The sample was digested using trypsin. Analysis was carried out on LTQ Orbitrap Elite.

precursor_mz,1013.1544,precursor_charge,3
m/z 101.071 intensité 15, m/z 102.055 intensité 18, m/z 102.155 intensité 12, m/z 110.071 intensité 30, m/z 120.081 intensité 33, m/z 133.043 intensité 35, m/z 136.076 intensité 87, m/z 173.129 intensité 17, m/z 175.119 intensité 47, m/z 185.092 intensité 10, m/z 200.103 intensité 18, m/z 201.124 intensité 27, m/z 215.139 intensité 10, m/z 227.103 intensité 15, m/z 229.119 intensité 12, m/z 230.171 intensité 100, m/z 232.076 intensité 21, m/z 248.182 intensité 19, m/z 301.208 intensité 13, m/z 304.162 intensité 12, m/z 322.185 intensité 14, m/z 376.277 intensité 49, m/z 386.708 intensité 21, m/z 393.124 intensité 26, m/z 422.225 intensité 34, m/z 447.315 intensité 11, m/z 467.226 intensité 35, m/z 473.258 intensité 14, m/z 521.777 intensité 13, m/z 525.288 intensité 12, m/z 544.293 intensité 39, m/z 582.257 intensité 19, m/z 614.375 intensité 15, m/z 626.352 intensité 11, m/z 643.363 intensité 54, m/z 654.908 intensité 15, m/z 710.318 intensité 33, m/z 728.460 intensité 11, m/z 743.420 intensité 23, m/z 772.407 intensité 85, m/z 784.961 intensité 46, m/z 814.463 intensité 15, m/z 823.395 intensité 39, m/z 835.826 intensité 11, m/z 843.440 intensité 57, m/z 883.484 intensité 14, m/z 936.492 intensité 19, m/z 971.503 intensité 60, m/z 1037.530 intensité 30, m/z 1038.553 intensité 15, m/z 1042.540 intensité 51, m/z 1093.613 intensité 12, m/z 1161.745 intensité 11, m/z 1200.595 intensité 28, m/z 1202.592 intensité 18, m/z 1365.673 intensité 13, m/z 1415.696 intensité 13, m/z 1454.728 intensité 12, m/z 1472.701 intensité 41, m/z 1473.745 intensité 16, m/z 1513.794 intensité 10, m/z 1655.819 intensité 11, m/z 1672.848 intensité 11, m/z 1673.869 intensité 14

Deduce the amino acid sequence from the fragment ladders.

The 3+ precursor ion, m/z 1013.1544, has neutral mass 3036.441 Da.

y fragments, read from the C-terminus, starting with one water and one proton (19.018):
y1 175.119: +156.101 = R
y2 304.162: +129.043 = E
y3 467.226: +163.064 = Y
y4 582.257: +115.031 = D
y5 710.318: +128.061 = Q
y6 823.395: +113.077 = L/I
y7 936.492: +113.097 = L/I
y8 1037.530: +101.038 = T
y9 1200.595: +163.065 = Y
y11 1415.696: +215.101 = a gap, perhaps N + T, or Q + S
y12 1472.701: +57.005 = G
Beyond the last y ion, up to the whole peptide (MH+): 1564.75 = residues left unassigned

In the b series, reading runs from the N-terminus and begins at a proton (1.007):
b2 473.258: +472.251 = a gap, perhaps D + Q, or E + N, or G + W, after taking off the terminal +229.16
b3 544.293: +71.035 = A
b4 643.363: +99.070 = V
b5 772.407: +129.044 = E
b6 843.440: +71.033 = A
b7 971.503: +128.063 = Q
b8 1042.540: +71.037 = A

Joining the ladders at b 1042.540 and y 1472.701: 523.21 = residues left unassigned

Sequence with mass gaps: <472.251>AVEAQA<523.21>G<215.101>YTLLQDYER. Mass does not tell L from I, so L stands for either.

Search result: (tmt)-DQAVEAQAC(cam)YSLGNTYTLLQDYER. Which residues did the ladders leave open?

472.251 Da is (tmt)-DQ, whose residues add up to 472.248.
523.21 Da is C(cam)YSL, whose residues add up to 523.210.
215.101 Da is NT, whose residues add up to 215.091.
Peptide mass: 3036.434 Da (calculated).

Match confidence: almost certain
Ion assignments:
m/z 175.119: y1
m/z 304.162: y2
m/z 467.226: y3
m/z 582.257: y4
m/z 710.318: y5
m/z 823.395: y6
m/z 936.492: y7
m/z 1037.530: y8
m/z 1200.595: y9
m/z 1415.696: y11
m/z 1472.701: y12
m/z 473.258: b2
m/z 544.293: b3
m/z 643.363: b4
m/z 772.407: b5
m/z 843.440: b6
m/z 971.503: b7
m/z 1042.540: b8
m/z 173.129: int(SL-CO)
m/z 200.103: int(QA)
m/z 201.124: int(SL)
m/z 215.139: int(TL)
m/z 229.119: int(VE)
m/z 232.076: int(AC(cam))
m/z 101.071: imm(Q)
m/z 102.055: imm(E)
m/z 133.043: imm(C(cam))
m/z 136.076: imm(Y)
m/z 230.171: intact tag